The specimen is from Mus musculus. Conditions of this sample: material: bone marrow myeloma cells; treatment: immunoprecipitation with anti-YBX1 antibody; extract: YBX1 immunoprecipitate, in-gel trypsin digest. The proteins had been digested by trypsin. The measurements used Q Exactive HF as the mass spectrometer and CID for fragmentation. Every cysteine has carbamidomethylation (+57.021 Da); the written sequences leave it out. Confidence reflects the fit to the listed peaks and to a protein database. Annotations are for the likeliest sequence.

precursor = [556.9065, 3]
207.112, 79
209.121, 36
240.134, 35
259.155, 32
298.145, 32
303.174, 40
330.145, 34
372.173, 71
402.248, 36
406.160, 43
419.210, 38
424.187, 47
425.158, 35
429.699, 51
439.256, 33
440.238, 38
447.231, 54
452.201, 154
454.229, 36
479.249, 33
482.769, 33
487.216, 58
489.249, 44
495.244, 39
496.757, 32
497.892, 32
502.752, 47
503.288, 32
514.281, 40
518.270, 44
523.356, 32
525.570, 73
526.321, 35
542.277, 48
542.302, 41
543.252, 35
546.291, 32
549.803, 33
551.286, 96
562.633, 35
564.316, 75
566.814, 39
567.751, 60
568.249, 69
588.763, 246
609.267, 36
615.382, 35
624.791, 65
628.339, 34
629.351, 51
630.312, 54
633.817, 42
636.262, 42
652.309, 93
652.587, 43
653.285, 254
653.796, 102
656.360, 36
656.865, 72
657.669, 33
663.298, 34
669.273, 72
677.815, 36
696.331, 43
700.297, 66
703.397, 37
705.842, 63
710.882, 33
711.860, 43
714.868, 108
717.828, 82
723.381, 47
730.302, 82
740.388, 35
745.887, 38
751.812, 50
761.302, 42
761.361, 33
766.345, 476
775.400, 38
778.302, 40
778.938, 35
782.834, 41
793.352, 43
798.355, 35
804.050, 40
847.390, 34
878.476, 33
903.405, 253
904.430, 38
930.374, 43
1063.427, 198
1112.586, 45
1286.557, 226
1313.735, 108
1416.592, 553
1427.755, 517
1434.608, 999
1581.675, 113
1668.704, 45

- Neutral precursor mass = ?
  1667.698 Da. Working: subtract the proton mass 1.00728 from the m/z, then multiply by 3.

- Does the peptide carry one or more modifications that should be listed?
  The answer is no.

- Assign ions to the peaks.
  y4 at 489.249, y5 at 652.309, y6 at 766.345, y7 at 903.405, y7 2+ at 452.201, y8 at 1063.427, y9 2+ at 588.763, y10 2+ at 653.285, y11 at 1434.608, y12 at 1581.675, y11-H2O at 1416.592, y12-NH3 2+ at 782.834, a2 at 207.112, precursor at 1668.704, internal EEL at 372.173, internal FEE at 406.160

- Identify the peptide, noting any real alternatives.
  SFEELCHNYAQDR
Estimated probability: 99%

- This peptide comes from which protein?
  Unconventional myosin-XVIIIa (Myo18a, Q9JMH9), residues 804 to 816.

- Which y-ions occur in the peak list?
  y4, y5, y6, y7, y8, y9, y10, y11 and y12.

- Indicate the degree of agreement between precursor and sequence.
  Calculation gives m/z 556.9072, hence an error of -1.3 ppm.